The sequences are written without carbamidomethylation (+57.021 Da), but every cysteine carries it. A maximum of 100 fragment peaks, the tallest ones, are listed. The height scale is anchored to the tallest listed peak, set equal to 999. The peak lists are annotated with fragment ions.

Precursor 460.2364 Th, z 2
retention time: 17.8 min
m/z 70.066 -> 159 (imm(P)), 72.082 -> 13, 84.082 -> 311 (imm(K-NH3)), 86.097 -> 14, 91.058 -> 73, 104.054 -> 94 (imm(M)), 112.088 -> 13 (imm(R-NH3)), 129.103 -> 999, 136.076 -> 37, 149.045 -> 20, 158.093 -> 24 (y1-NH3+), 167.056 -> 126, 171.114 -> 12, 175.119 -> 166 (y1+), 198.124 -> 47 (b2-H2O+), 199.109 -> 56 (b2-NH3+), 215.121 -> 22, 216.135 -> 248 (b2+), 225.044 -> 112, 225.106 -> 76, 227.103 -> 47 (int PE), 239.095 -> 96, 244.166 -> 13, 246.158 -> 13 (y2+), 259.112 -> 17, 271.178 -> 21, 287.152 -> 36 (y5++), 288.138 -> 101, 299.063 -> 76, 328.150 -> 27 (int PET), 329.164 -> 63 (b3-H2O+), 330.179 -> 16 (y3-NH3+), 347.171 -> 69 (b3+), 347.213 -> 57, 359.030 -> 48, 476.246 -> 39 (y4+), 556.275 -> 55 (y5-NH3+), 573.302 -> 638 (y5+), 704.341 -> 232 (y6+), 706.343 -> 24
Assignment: SKMPETAR
How sure: firm, 99%
Other contenders: none found
Calculated mass: 918.4593 Da; Matched intensity: 55%

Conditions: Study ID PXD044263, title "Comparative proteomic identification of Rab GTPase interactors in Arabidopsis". organism=Arabidopsis thaliana. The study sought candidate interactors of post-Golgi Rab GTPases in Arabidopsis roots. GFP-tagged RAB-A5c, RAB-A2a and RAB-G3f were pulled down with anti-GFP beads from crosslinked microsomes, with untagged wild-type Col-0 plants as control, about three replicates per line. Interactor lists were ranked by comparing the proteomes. Sample conditions: strain: Col-0; material: roots; treatment: naphthyl acetic acid; dose: 5 µM; time: 3 days after treatment (17 days growth); medium: 0.3x Murashige and Skoog, 1% sucrose, liquid; extract: anti-GFP co-immunoprecipitation of crosslinked microsomes. enzyme=trypsin. Run on Q Exactive.